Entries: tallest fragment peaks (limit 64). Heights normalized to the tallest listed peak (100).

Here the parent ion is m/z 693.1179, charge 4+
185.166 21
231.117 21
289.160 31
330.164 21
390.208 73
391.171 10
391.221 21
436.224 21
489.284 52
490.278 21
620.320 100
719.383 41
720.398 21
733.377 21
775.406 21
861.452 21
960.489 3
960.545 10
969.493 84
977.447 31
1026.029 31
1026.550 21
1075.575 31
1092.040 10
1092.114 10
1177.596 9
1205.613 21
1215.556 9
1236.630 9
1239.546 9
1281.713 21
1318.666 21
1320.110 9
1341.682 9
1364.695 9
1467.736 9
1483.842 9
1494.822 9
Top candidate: IDLESGKISDFIKFDTGALVMVTGGR
Confidence: 0.90
Modifications: none; Error: +0.2 ppm; Matched intensity: 60%; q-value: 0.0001; Stretches of unproven order: I1-F11, K13-T16, G17-A18, G24-R26
Annotated peaks: y(3) +GGR 289.160 | y(4) +T 390.208 | y(5) +V 489.284 | y(6) +M 620.320 | y(7) +V 719.383 | y(10) +GAL 960.545 | b(11) 1205.613 | b(12) +I 1318.666 | b(18)^2+ 969.493 | b(19)^2+ +L 1026.029 | b(20)^2+ +V 1075.575 | b(18)-H2O^2+ 960.489 | internal VM 231.117 | internal LES 330.164

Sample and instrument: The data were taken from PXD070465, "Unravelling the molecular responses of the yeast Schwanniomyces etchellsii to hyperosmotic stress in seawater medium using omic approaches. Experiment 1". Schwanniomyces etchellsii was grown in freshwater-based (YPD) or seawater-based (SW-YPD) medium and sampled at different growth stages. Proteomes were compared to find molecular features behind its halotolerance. Proteolysis was carried out with trypsin. Tandem mass spectra were obtained on TripleTOF 6600+.